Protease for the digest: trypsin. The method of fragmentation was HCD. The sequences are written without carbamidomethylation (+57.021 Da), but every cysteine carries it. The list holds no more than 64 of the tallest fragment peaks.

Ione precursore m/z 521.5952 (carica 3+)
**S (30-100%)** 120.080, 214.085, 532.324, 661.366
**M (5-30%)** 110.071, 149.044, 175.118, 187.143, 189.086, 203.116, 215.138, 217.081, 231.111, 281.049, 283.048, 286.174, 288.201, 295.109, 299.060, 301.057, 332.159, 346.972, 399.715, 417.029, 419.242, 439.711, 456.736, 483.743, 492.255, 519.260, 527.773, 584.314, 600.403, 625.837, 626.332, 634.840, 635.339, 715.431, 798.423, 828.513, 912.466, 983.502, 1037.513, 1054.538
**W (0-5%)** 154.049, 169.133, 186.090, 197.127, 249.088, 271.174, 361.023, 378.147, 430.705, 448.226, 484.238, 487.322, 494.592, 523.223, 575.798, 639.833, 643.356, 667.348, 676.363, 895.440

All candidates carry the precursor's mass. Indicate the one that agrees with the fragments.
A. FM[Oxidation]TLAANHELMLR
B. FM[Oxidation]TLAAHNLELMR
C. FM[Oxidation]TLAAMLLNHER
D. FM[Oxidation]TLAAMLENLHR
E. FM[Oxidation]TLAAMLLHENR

A, FM[Oxidation]TLAANHELMLR.

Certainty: 99%
Annotation: 175.118 = y1; 288.201 = y2; 419.242 = y3; 532.324 = y4; 661.366 = y5; 798.423 = y6; 399.715 = y6²⁺; 912.466 = y7; 456.736 = y7²⁺; 983.502 = y8; 492.255 = y8²⁺; 1054.538 = y9; 527.773 = y9²⁺; 584.314 = y10²⁺; 634.840 = y11²⁺; 295.109 = b2; 271.174 = y2-NH3; 643.356 = y5-H2O; 895.440 = y7-NH3; 448.226 = y7-NH3²⁺; 483.743 = y8-NH3²⁺; 1037.513 = y9-NH3; 519.260 = y9-NH3²⁺; 575.798 = y10-NH3²⁺; 625.837 = y11-H2O²⁺; 626.332 = y11-NH3²⁺; 231.111 = b2-CH4SO; 332.159 = b3-CH4SO; 378.147 = b3-H2O; 187.143 = internal-TL-CO; 197.127 = internal-TL-H2O; 215.138 = internal-TL; 249.088 = internal-M[Oxidation]T; 286.174 = internal-TLA; 110.071 = Imm-H; 120.080 = Imm-F; 635.339 = y11²⁺ iso1